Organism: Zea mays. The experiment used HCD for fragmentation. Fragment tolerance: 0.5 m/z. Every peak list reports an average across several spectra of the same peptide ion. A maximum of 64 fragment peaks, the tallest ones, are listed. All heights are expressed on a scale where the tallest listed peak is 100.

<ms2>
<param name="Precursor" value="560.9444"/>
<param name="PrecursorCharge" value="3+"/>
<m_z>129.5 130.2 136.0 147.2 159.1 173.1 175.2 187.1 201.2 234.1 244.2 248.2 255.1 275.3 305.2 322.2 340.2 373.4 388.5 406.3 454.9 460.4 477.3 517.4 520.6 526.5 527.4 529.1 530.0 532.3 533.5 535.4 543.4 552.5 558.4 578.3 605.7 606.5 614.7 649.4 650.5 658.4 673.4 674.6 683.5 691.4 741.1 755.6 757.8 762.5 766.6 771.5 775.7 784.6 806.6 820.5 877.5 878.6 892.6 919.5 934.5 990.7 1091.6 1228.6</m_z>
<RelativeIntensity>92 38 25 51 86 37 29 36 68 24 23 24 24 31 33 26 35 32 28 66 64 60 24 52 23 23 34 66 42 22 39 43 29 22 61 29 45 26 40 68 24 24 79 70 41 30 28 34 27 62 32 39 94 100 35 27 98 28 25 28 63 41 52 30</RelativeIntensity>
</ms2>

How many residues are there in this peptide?
Length: 15 residues.

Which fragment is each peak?
mz,ion
147.2,y1
173.1,a2
201.2,b2
248.2,y2
305.2,y3
406.3,y4
460.4,b8++
535.4,y5
614.7,y11++
649.4,y6
650.5,y6 M+1
673.4,b6-H2O
683.5,y12++
691.4,b6
741.1,y13++
762.5,y7
784.6,y14++
877.5,y8
878.6,y8 M+1
919.5,b8
990.7,y9
1091.6,y10
1228.6,y11

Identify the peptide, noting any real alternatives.
  ISDHHTIDLNETGTK: 0.99

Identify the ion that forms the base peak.
Peak m/z 784.6 -> y14++: the last 14 residues (SDHHTIDLNETGTK), charge 2+.

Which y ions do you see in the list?
y1, y2, y3, y4, y5, y6, y7, y8, y9, y10, y11, y12, y13 and y14.

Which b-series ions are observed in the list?
b2, b6 and b8.